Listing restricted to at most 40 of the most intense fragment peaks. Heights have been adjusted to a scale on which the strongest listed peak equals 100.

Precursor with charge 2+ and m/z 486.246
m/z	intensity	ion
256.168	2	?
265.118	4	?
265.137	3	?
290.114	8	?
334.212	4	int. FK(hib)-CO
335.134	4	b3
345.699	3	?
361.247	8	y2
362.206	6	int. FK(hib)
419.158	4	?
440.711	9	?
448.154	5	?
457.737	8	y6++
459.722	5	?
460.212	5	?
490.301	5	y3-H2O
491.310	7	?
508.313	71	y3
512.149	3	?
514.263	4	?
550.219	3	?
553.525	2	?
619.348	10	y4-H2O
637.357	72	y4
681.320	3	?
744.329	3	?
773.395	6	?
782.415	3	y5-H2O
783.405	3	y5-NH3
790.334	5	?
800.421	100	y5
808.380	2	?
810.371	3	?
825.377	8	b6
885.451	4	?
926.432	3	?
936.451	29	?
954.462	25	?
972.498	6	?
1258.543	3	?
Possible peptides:
- GNYEFK(hib)K (highly likely, 85%)
- GNYEFKK(hib) (less likely, 5%)
Same sequence; the site is what is uncertain.
Modified residues: hydroxyisobutyrylation on K6 | Elemental formula: C45H66N10O14 | Bond coverage: 6 of 6 | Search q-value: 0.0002 | Protein's organism: Mus musculus | Residues whose order the peaks leave open: none

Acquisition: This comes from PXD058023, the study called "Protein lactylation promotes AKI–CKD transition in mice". The sample derives from Mus musculus. Digestion of the proteins employed trypsin. Recorded on timsTOF Pro. These are deconvoluted peaks, so an ion of higher charge, the precursor included, can appear at its 1+ m/z.